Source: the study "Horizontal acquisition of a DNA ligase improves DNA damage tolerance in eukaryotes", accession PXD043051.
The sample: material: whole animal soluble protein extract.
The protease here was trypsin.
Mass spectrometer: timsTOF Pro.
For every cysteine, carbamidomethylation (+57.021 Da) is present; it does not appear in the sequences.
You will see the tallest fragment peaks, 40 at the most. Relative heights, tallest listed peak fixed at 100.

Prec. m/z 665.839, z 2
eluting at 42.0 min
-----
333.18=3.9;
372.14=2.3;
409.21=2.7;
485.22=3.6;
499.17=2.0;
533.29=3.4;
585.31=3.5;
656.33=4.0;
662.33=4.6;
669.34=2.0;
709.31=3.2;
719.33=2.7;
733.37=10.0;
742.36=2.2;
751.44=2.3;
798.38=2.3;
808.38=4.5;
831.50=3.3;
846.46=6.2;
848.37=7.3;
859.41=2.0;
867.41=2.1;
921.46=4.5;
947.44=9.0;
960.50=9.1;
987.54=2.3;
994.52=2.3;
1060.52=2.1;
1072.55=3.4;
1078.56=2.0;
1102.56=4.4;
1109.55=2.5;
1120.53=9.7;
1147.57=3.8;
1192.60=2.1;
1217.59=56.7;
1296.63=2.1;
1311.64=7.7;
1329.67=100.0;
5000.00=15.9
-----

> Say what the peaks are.
- y3, 333.18
- PCN internal, 372.14
- b4, 485.22
- y5, 533.29
- y6, 662.33
- b6, 669.34
- y7, 733.37
- b7, 798.38
- y8, 846.46
- y9, 960.50
- y10, 1120.53
- y11, 1217.59

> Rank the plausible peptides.
LPCNLAETVADK - secure, 99%

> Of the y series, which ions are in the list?
y3, y5, y6, y7, y8, y9, y10 and y11.

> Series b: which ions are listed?
b4, b6 and b7.

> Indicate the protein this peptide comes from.
Uncharacterized protein (EDS130_LOCUS27706, A0A814ZTH8, Adineta ricciae), residues 39 to 50 (other genes whose proteins hold it: 1).

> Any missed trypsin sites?
There are none.